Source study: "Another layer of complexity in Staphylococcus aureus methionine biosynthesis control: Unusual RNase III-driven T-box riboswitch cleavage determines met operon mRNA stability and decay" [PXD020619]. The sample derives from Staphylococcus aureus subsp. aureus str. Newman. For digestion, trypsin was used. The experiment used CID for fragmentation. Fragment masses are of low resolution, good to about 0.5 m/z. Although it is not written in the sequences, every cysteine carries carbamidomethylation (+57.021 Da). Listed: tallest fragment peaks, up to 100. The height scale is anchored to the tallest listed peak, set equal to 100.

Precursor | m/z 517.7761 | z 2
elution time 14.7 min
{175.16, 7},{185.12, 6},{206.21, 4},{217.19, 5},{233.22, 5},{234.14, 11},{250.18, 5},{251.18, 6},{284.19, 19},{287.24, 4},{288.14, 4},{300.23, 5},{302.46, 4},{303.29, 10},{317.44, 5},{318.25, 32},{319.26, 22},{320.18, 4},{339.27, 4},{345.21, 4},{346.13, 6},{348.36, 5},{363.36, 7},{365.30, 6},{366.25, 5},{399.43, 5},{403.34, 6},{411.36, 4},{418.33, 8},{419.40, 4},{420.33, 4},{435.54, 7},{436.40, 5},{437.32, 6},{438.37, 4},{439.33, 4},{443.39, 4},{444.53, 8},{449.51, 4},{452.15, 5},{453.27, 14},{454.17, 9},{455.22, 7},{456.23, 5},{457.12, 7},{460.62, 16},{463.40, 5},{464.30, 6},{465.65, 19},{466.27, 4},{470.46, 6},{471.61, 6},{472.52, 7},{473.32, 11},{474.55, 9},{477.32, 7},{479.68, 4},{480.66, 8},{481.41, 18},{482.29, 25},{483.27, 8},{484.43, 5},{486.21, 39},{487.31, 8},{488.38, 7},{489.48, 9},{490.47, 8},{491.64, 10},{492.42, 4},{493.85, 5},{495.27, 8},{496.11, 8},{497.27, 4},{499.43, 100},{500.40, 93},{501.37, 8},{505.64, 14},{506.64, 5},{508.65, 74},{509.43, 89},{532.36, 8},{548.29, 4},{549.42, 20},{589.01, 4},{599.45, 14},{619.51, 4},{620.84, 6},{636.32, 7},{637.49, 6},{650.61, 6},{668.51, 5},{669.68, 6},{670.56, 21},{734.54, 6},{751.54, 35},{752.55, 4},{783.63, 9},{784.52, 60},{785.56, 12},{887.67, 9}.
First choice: NK(+8)NALSDK(+8)E
Match confidence: secure
Chemical formula: C29[13C]12H71N9[15N]4O17; Theoretical neutral mass: 1033.5375 Da; Backbone bonds with an ion: 6 of 8; Source protein: Uncharacterized protein (NWMN_1645, A0A0H3K8U0); Location: 132-140; Organism: Staphylococcus aureus; Order taken from the database: N1-K2, S6-D7
Marked peaks:
- 233.22: b2-H2O+
- 251.18: b2+
- 284.19: y2+
- 348.36: b3-NH3+
- 365.30: b3+
- 418.33: b4-H2O+
- 486.21: y4+
- 487.31: y4+ isotope
- 508.65: p-H2O++
- 532.36: b5-NH3+
- 549.42: b5+
- 599.45: y5+
- 619.51: b6-NH3+
- 670.56: y6+
- 734.54: b7-NH3+
- 751.54: b7+
- 752.55: b7+ isotope
- 784.52: y7+
- 785.56: y7+ isotope
- 887.67: b8+